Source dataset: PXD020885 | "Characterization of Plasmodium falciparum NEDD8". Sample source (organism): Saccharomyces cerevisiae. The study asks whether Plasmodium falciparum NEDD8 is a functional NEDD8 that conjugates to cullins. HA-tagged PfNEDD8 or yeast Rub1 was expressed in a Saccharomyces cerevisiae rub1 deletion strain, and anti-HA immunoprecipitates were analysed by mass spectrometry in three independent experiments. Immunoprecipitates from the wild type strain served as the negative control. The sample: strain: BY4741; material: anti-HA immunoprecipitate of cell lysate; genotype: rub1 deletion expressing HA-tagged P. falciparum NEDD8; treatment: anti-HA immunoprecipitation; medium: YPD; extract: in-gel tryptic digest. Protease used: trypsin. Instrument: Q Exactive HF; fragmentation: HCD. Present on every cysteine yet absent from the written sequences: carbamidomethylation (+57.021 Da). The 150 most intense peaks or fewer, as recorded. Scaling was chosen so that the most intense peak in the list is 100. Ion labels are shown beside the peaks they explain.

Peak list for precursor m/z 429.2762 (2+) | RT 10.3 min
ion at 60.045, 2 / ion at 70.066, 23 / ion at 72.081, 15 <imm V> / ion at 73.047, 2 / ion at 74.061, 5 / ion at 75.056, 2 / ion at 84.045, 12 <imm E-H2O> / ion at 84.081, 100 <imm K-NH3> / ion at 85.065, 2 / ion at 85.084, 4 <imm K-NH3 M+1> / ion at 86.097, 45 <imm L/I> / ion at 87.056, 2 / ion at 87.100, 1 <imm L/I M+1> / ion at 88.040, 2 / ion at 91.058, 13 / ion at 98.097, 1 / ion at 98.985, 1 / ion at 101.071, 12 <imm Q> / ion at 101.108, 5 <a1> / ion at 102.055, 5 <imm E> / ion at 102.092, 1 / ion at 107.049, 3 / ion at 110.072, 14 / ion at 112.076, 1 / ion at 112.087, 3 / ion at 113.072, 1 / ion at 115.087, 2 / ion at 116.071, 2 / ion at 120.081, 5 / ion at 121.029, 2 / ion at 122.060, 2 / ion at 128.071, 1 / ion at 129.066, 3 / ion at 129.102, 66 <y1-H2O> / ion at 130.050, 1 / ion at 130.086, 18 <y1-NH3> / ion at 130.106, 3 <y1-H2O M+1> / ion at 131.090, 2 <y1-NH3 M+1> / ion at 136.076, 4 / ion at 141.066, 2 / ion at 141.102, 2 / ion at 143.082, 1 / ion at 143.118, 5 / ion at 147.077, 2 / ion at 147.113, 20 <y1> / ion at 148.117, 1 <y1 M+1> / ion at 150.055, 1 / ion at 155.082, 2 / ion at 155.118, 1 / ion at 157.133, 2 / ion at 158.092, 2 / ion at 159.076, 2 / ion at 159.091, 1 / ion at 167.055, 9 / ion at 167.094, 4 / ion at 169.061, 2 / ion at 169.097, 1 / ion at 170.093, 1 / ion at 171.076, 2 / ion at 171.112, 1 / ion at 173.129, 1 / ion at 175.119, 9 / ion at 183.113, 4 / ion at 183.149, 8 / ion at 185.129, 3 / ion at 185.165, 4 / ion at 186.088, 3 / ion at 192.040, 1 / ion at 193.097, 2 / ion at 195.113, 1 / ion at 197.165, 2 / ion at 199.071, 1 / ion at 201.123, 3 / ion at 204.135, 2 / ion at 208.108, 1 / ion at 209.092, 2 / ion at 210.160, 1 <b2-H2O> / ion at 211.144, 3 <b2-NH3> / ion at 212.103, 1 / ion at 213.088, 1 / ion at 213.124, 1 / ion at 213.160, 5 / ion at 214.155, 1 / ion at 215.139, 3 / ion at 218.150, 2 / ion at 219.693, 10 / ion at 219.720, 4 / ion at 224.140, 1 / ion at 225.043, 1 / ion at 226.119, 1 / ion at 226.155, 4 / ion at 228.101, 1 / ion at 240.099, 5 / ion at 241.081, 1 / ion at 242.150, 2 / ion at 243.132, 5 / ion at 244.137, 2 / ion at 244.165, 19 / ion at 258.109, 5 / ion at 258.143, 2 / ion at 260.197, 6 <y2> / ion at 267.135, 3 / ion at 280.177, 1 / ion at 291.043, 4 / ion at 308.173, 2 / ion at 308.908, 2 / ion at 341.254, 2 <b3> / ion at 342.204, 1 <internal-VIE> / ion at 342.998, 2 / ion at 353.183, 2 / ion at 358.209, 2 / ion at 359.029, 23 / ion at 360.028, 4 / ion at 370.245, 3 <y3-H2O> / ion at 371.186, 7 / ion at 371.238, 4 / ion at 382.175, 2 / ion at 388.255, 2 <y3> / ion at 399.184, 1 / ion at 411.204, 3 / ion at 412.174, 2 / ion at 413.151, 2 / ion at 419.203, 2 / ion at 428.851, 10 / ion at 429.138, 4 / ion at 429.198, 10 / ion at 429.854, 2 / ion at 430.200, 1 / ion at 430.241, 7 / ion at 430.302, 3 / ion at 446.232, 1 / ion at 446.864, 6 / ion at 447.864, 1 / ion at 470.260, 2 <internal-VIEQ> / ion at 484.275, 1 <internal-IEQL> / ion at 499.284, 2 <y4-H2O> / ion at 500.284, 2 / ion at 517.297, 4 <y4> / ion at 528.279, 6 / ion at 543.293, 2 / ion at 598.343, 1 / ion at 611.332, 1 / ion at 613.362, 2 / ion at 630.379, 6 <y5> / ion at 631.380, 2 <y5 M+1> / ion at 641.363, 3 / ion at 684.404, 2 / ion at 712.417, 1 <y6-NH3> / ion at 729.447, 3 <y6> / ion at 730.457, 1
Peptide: KVIEQLK
Confidence in the match: confident
PTMs: none
Formula: C39H72N10O11
Theoretical neutral mass: 856.5382 Da
Explained intensity: 46%
Backbone bonds with an ion: 6 of 6
Protein match: Valine--tRNA ligase, mitochondrial (VAS1, P07806)
Protein's organism: Saccharomyces cerevisiae
Observed mass: 856.538 Da